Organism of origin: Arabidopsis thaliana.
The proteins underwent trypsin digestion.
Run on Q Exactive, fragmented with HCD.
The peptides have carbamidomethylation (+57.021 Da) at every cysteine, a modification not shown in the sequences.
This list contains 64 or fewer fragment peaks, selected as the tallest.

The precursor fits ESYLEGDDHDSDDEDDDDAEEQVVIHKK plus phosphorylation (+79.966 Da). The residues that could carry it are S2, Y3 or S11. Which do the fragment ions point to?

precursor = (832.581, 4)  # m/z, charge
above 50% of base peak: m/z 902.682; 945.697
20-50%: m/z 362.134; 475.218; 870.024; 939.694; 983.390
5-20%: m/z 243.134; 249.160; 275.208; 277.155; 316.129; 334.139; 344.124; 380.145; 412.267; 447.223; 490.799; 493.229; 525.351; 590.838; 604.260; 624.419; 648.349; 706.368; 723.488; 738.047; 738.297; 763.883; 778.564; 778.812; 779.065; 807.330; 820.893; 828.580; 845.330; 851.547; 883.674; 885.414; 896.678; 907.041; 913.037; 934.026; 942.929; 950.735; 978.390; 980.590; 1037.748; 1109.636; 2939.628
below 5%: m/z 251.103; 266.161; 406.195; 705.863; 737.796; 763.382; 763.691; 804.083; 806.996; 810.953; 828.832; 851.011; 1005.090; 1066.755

Fits S11, not Y3: y23+++ at 902.682, y24+++ at 945.697 and y25+++ at 983.390. Agreement with y23+++ at 902.682, y24+++ at 945.697 and y25+++ at 983.390 is found for S11 but not for S2. Answer: S11 (ESYLEGDDHDS[Phospho]DDEDDDDAEEQVVIHKK).

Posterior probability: 99%
Ions assigned: 275.208 (y2), 412.267 (y3), 525.351 (y4), 624.419 (y5), 723.488 (y6), 851.547 (y7), 980.590 (y8), 490.799 (y8++), 1109.636 (y9), 590.838 (y10++), 648.349 (y11++), 705.863 (y12++), 763.382 (y13++), 820.893 (y14++), 885.414 (y15++), 942.929 (y16++), 806.996 (y20+++), 845.330 (y21+++), 883.674 (y22+++), 902.682 (y23+++), 945.697 (y24+++), 983.390 (y25+++), 737.796 (y25++++), 1037.748 (y26+++), 778.564 (y26++++), 1066.755 (y27+++), 380.145 (b3), 493.229 (b4), 362.134 (b3-H2O), 475.218 (b4-H2O), 604.260 (b5-H2O), 243.134 (internal LE), 249.160 (internal YL-CO), 251.103 (internal SY), 266.161 (internal HK), 277.155 (internal YL), 406.195 (internal YLE), 706.368 (y12++ iso1), 738.047 (y25++++ iso1), 738.297 (y25++++ iso2), 763.883 (y13++ iso1), 778.812 (y26++++ iso1), 779.065 (y26++++ iso2), 807.330 (y20+++ iso1)